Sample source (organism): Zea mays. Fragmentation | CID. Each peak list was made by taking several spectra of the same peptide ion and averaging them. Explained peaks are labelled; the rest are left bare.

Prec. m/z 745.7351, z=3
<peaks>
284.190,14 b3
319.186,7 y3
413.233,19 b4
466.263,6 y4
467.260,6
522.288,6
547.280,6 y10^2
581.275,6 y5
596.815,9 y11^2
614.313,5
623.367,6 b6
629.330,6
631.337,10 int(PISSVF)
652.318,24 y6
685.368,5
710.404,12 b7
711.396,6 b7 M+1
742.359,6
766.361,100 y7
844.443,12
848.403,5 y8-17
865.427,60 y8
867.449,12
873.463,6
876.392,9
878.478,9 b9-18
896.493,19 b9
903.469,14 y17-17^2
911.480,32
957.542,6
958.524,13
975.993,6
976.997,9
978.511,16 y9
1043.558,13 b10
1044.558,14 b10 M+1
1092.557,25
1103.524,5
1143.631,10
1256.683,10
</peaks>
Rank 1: GLIEPISSVFVN[+0.9840]LVNADFTAK
Probability: 0.99
Modifications: deamidation on N12
Formula: C103H163N23O32
Residues whose order the peaks leave open: G1-I3, P5-I6, S8-V9, T19-K21